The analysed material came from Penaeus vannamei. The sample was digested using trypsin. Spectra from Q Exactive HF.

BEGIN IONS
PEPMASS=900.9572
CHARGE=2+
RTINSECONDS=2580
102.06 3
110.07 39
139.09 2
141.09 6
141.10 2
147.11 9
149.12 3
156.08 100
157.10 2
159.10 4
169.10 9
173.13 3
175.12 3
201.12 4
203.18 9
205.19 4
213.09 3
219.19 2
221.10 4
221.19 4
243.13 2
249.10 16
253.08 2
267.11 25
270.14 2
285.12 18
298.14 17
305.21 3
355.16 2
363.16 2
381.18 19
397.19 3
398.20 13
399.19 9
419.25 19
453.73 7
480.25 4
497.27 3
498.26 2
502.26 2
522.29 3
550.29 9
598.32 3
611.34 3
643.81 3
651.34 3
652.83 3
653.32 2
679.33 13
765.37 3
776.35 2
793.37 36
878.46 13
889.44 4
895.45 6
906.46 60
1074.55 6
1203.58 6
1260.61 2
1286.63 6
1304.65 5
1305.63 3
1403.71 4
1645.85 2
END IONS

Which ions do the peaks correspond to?
156.08 [y1 +H], 285.12 [y2 +E], 398.20 [y3 +L], 497.27 [y4 +V], 598.32 [y5 +T], 895.45 [y8 +PAE], 419.25 [b1 +(itraq8)-N], 550.29 [b2 +M], 679.33 [b3 +E], 793.37 [b4 +N], 906.46 [b5 +L], 1074.55 [b7 +PA], 1203.58 [b8 +E], 1304.65 [b9 +T], 1403.71 [b10 +V], 1645.85 [b12 +LE], 267.11 [y2-18], 776.35 [b4-17], 889.44 [b5-17], 1286.63 [b9-18], 522.29 [a2], 651.34 [a3], 878.46 [a5], 141.10 [int. PA-28], 169.10 [int. PA], 173.13 [int. TV-28], 201.12 [int. TV], 243.13 [int. LE], 298.14 [int. PAE], 399.19 [int. PAET], 498.26 [int. PAETV], 102.06 [imm. E], 110.07 [imm. H]

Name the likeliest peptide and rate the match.
(itraq8)-NMENLPAETVLEH
Confidence: very strong, 99%

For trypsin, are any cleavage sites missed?
Missed sites: 0.

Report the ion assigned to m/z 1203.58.
At m/z 1203.58 the ion is b8, which denotes the first 8 residues (NMENLPAE), charge 1+.